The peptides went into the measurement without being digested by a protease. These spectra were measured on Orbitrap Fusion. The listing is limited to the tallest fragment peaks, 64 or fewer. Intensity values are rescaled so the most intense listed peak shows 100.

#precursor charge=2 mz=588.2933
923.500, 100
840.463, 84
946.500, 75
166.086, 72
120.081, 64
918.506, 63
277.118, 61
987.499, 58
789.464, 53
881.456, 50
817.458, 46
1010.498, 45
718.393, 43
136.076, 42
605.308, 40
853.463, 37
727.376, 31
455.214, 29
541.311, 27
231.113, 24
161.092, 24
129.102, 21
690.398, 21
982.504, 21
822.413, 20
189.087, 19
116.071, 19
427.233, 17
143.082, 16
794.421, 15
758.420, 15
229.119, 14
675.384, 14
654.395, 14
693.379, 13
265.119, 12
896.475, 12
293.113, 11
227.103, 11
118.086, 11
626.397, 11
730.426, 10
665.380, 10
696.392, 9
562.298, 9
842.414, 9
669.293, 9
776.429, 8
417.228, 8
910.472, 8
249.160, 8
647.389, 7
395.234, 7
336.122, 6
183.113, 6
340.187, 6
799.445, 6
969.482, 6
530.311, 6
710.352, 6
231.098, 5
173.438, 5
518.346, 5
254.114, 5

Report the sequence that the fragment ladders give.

Precursor m/z 588.2933, charge 2+, neutral mass 1174.572 Da.

From a start of water plus a proton (19.018), the y ions read from the C-terminal end:
y1 166.086: +147.068 = F
y(n) 727.376: +561.290 = a gap that this step does not resolve
y(n) 840.463: +113.087 = L/I
y(n) 987.499: +147.036 = M(+15.99)
Delta (MH+ - last y): 188.08 = perhaps G + M, or S + T (order unknown)

The b-ion series, read from the N-terminus, with a start of 1.007 (one proton):
b2 189.087: +188.080 = perhaps G + M, or S + T (order unknown)
b3 336.122: +147.035 = M(+15.99)
b5 605.308: +269.186 = perhaps L/I + R (order unknown)
b6 718.393: +113.085 = L/I
b7 881.456: +163.063 = Y
b8 1010.498: +129.042 = E
Going from the last b ion to the whole peptide (MH+ minus water): 147.07 = F

Across the two ladders, b 605.308 to the complement of y 727.376: 156.10 = R

What the steps support is [188.080]M(+15.99)LRLYEF; they leave the rest open. L = Leu or Ile.

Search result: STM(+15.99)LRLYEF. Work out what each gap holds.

The gap of 188.080 is ST, calculated 188.080.
Calculated mass 1174.569 Da; observed 1174.572 Da.

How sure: high, 99%
Fragment ions: 120.081 = Imm-F, 136.076 = Imm-Y, 161.092 = a2, 166.086 = y1, 189.087 = b2, 265.119 = internal YE-CO, 277.118 = y2-H2O, 293.113 = internal YE, 336.122 = b3, 417.228 = internal M(+15.99)LR, 530.311 = internal M(+15.99)LRL, 541.311 = b5-CH4SO, 562.298 = internal RLYE, 605.308 = b5, 654.395 = b6-CH4SO, 690.398 = a6, 710.352 = y5-NH3, 718.393 = b6, 727.376 = y5, 817.458 = b7-CH4SO, 840.463 = y6, 853.463 = a7, 881.456 = b7, 923.500 = y7-CH4SO, 946.500 = b8-CH4SO, 969.482 = y7-H2O, 982.504 = a8, 987.499 = y7, 1010.498 = b8